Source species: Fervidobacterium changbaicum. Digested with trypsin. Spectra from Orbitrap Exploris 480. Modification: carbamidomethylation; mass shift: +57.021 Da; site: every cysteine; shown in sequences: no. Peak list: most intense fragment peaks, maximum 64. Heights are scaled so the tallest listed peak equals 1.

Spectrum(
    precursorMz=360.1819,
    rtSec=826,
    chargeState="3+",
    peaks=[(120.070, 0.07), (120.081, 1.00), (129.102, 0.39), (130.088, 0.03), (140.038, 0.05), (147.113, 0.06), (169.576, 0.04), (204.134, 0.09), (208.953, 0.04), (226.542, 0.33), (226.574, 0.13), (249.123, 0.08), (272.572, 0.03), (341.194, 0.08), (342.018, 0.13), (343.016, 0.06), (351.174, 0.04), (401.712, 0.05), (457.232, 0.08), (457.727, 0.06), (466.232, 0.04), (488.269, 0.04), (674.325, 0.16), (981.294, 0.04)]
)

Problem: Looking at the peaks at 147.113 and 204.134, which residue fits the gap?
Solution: The gap is 57.021, which matches glycine (G), residue mass 57.021.

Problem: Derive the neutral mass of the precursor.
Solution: With 1.00728 as the proton mass, (m/z − 1.00728) × 3 = 1077.524 Da.

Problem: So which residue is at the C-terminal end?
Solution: K, lysine.

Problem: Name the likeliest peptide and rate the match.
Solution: FEKGEFHGK (high)

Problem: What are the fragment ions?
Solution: 147.113 [y1], 204.134 [y2], 341.194 [y3], 488.269 [y4], 674.325 [y6], 401.712 [y7++], 466.232 [y8++], 129.102 [y1-H2O], 130.088 [y1-NH3], 457.232 [y8-H2O++], 457.727 [y8-NH3++], 249.123 [a2], 120.081 [imm. F]

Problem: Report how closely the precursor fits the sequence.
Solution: The error is -0.4 ppm relative to the theoretical m/z of 360.1821.

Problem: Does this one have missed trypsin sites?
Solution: 1 (after K3).